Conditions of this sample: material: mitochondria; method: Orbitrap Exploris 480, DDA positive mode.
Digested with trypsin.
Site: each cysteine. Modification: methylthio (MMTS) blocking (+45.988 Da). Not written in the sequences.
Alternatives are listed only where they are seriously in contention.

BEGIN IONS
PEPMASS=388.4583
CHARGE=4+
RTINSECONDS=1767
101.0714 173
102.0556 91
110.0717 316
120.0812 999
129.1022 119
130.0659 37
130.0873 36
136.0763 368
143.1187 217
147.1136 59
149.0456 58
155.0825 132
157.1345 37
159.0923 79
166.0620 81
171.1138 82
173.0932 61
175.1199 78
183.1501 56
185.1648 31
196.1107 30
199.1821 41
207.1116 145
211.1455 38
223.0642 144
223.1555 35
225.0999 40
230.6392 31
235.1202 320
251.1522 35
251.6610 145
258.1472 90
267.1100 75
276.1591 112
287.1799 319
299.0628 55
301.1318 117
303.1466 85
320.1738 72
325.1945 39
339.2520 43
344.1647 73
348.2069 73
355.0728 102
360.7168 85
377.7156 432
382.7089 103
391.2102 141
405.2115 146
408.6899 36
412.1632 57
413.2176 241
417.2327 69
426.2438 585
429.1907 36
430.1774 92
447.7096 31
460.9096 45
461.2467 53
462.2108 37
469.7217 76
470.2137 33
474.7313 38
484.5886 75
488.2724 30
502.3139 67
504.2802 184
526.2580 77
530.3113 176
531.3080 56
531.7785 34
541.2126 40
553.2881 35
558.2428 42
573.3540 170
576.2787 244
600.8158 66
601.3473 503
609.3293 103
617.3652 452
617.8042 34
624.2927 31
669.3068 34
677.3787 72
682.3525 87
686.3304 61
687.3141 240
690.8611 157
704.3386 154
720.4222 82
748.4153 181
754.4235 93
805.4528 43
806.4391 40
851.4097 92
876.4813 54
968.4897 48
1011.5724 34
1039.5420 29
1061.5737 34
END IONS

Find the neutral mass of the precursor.
1549.804 Da, which is the difference m/z − 1.00728 multiplied by 4.

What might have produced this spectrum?
VAYRPLFQYHEK
How sure: confident

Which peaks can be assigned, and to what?
ion	m/z
y1	147.1136
y2	276.1591
y3	413.2176
y3 2+	207.1116
y4	576.2787
y5	704.3386
y6	851.4097
y9 2+	609.3293
y10 2+	690.8611
y10 3+	460.9096
y11 3+	484.5886
b2	171.1138
b8 2+	488.2724
y1-H2O	129.1022
y1-NH3	130.0873
y2-H2O	258.1472
y5-H2O	686.3304
y5-NH3	687.3141
y5-NH3 2+	344.1647
y9-NH3 2+	600.8158
y10-NH3 2+	682.3525
a2	143.1187
internal AYR	391.2102
internal YHE-H2O	412.1632
internal QYH	429.1907
internal YHE	430.1774
internal YRPL	530.3113
imm Q	101.0714
imm E	102.0556
imm H	110.0717
imm F	120.0812
imm Y	136.0763
y10 3+ 13C	461.2467

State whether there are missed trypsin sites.
Zero missed sites.

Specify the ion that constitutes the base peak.
m/z 120.0812, ion imm F, the immonium ion of phenylalanine.

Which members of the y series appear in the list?
y1, y2, y3, y4, y5, y6, y9, y10 and y11.

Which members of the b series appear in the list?
b2 and b8.